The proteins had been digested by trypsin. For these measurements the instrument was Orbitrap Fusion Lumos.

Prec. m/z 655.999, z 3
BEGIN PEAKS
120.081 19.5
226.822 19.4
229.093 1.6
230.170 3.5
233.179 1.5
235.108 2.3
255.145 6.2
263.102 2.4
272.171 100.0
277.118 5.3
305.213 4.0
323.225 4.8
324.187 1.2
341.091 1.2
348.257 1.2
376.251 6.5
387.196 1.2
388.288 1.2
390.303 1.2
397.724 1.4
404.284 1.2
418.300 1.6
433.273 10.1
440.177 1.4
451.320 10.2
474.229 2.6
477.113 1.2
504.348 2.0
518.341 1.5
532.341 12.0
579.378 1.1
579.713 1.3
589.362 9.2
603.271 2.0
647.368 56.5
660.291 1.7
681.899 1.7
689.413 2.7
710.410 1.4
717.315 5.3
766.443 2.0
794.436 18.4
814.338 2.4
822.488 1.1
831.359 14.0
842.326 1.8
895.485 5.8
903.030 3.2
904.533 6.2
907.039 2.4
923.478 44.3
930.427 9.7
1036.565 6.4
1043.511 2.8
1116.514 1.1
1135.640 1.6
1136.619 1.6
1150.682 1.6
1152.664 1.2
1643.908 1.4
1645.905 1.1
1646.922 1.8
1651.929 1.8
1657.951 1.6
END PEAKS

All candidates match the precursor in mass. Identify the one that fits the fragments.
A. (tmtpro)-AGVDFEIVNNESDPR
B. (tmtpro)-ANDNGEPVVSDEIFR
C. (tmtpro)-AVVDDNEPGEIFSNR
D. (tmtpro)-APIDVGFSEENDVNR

A

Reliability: almost certain
Fragment matches: {"y_2": 272.171, "y_3": 387.196, "y_4": 474.229, "y_5": 603.271, "y_6": 717.315, "y_7": 831.359, "y_8": 930.427, "y_9": 1043.511, "b_1": 376.251, "b_2": 433.273, "b_3": 532.341, "b_4": 647.368, "b_5": 794.436, "b_6": 923.478, "b_7": 1036.565, "b_8": 1135.640, "y_2-NH3": 255.145, "y_7-NH3": 814.338, "a_1": 348.257, "a_3": 504.348, "a_5": 766.443, "a_6": 895.485, "internal NN": 229.093, "internal DF-CO": 235.108, "internal DF": 263.102, "internal FE": 277.118, "immonium F": 120.081, "intact tag": 305.213}